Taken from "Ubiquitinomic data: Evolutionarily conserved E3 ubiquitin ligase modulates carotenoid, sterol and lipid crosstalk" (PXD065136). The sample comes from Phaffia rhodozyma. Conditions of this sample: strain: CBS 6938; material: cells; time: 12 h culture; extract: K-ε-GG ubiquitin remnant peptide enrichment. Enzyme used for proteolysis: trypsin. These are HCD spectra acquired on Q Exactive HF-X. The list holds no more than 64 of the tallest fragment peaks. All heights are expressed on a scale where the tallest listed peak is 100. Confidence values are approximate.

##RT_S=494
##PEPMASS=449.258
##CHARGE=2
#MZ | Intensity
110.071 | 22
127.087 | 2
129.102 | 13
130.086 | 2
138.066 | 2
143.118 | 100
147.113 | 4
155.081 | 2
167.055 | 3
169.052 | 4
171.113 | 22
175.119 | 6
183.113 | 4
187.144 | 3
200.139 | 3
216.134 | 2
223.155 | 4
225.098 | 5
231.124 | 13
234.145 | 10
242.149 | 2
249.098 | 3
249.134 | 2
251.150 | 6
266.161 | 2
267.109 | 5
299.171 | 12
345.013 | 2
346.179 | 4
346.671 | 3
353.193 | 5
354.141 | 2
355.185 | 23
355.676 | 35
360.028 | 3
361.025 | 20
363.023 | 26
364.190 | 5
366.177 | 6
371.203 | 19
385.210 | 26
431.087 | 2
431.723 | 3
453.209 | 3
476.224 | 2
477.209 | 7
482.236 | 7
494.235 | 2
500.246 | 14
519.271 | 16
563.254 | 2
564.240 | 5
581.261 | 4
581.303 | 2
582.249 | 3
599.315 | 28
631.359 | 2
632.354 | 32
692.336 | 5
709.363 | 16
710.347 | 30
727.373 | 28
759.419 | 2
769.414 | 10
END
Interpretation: KHLAC(+57.02)LR (0.95)
Modified residues: carbamidomethylation on C5
Molecular formula: C38H68N14O9S
Cleavages seen: 4 of 6
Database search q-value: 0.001
Protein: Alpha-1,3-glucosyltransferase (A0A0F7SYB2)
Protein positions: 684-690
Species: Phaffia rhodozyma
Neutral mass: 896.501 Da
Residues the ladder does not order: A4-L6
Assignments: 110.071 = immonium H | 175.119 = y1 | 249.134 = b2-NH3 | 266.161 = b2 | 353.193 = b6-H2O++ | 385.210 = y6++ | 519.271 = y4 | 632.354 = y5 | 769.414 = y6
Likely interfering peptide: GIQVEHSK (2+, m/z 449.24): 147.113 = y1 | 171.113 = b2 | 234.145 = y2 | 299.171 = b3 | 371.203 = y3 | 500.246 = y4 | 599.315 = y5 | 727.373 = y6